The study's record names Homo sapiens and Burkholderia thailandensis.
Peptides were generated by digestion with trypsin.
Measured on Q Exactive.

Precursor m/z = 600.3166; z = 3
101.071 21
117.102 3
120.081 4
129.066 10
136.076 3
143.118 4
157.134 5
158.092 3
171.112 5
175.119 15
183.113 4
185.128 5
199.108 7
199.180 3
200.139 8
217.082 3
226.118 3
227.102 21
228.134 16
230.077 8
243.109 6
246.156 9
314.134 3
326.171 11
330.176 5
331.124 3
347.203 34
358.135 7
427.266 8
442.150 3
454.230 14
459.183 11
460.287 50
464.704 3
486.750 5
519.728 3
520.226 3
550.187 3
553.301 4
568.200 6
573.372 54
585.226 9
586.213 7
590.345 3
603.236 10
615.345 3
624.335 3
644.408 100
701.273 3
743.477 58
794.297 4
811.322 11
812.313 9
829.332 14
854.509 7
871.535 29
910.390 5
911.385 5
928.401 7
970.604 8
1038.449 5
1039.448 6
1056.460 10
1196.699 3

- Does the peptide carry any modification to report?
  Modifications to report: none.

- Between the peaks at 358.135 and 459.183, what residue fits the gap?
  Difference 101.048, in line with threonine (T) (residue mass 101.048).

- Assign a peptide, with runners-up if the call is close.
  GANDTGSPEVQVALLTAR
P(correct): 99%

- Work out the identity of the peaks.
  - a2+, 101.071
- b2+, 129.066
- internal VA-CO, 143.118
- internal AL-CO, 157.134
- y1-NH3+, 158.092
- internal VA, 171.112
- y1+, 175.119
- internal AL, 185.128
- internal PE-CO, 199.108
- internal VQ-CO, 200.139
- internal DT, 217.082
- internal PE, 227.102
- internal VQ, 228.134
- internal ND, 230.077
- b3+, 243.109
- y2+, 246.156
- internal SPE, 314.134
- internal PEV, 326.171
- y3-NH3+, 330.176
- internal NDT, 331.124
- y3+, 347.203
- b4+, 358.135
- y8-H2O++, 427.266
- internal PEVQ, 454.230
- b5+, 459.183
- y4+, 460.287
- internal PEVQV, 553.301
- y5+, 573.372
- b7-H2O+, 585.226
- b7-NH3+, 586.213
- y11-NH3++, 590.345
- b7+, 603.236
- internal PEVQVA, 624.335
- y6+, 644.408
- y7+, 743.477
- b9-H2O+, 811.322
- b9-NH3+, 812.313
- b9+, 829.332
- y8-NH3+, 854.509
- y8+, 871.535
- b10-H2O+, 910.390
- b10+, 928.401
- y9+, 970.604
- b11-H2O+, 1038.449
- b11-H2O+ iso1, 1039.448
- b11+, 1056.460
- y11+, 1196.699

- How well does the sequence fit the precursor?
  The m/z calculates to 600.3146, so the error is +3.3 ppm.

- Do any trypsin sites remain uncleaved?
  No missed cleavages.